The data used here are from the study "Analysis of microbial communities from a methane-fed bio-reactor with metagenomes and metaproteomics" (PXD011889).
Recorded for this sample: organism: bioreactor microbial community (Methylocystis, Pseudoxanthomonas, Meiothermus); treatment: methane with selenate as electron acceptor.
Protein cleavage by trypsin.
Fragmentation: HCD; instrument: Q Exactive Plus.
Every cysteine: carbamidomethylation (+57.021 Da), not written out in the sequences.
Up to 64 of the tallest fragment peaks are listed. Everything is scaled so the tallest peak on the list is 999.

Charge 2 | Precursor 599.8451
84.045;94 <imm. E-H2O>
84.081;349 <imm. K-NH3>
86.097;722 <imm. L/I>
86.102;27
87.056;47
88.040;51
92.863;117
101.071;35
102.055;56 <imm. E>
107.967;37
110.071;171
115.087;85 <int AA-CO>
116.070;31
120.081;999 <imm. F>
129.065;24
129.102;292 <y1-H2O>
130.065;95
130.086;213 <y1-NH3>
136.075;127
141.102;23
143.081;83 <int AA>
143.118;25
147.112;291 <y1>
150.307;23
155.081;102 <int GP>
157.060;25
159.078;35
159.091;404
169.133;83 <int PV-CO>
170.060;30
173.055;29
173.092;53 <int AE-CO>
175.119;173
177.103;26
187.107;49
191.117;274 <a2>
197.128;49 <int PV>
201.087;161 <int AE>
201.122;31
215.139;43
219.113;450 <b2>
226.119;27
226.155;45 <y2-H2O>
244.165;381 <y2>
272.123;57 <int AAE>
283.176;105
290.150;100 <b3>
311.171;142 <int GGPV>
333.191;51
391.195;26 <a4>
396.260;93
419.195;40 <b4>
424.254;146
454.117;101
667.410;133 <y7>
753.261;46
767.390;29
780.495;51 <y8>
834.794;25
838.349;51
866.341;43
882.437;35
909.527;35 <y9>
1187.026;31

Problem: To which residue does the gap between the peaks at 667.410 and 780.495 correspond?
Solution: gap=113.085; residue=leucine or isoleucine (L/I); residue mass=113.084

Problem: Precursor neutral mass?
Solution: M = (m/z − 1.00728) × 2 = 1197.676 Da.

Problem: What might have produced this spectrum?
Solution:
#1 FAAEIGGPVIPK (near certain, 99%)